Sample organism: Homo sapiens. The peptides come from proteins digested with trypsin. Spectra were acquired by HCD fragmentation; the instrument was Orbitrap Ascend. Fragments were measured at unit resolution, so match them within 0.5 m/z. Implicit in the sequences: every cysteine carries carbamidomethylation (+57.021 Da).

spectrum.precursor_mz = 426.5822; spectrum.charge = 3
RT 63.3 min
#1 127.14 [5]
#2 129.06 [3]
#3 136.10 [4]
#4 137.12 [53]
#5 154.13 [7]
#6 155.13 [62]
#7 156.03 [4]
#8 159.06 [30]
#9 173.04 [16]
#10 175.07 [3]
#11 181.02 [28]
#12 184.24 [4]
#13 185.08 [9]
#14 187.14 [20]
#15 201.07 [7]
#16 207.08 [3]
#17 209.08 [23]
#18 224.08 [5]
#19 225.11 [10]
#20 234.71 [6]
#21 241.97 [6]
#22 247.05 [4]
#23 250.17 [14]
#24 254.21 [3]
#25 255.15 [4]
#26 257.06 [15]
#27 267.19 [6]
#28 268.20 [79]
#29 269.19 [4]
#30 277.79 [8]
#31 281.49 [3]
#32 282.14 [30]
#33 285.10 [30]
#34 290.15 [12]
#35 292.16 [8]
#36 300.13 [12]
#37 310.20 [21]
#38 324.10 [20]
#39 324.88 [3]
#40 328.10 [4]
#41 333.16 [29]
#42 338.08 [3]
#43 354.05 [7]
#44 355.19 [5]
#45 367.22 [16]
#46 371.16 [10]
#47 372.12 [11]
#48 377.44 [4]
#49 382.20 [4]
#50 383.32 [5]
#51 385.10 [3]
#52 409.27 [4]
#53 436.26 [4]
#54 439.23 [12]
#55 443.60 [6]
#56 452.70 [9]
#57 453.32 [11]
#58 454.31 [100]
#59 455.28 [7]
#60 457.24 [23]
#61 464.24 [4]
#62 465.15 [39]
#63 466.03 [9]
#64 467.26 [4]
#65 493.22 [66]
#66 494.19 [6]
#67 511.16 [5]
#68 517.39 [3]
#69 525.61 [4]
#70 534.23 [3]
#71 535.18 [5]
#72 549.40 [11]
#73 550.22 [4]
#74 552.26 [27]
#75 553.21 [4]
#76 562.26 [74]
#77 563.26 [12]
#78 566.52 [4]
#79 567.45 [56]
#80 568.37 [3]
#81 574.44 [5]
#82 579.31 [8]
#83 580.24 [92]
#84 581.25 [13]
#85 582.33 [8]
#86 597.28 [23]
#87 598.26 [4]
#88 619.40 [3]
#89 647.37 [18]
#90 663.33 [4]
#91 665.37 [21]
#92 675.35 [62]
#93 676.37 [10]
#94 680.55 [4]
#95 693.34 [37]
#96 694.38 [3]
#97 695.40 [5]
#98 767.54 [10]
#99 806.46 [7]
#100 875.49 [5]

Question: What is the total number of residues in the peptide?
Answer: Peptide length = 11 residues.

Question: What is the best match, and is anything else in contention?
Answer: EPFHSILSVLK[Label:13C(6)15N(2)]
Confidence: 99%

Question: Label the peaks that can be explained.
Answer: [(155.13, "y1"), (268.20, "y2"), (367.22, "y3"), (454.31, "y4"), (567.45, "y5"), (680.55, "y6"), (767.54, "y7"), (452.70, "y8++"), (511.16, "b4"), (300.13, "b5++"), (562.26, "b10++"), (137.12, "y1-H2O"), (250.17, "y2-H2O"), (209.08, "b2-H2O"), (493.22, "b4-H2O"), (455.28, "y4 isotope"), (494.19, "b4-H2O isotope"), (568.37, "y5 isotope")]

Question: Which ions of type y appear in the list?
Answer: y1, y2, y3, y4, y5, y6, y7 and y8.

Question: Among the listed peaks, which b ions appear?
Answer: b4, b5 and b10.

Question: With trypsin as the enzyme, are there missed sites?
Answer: None were missed.

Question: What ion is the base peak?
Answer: The ion y4 accounts for m/z 454.31: the last 4 residues (SVLK), charge 1+.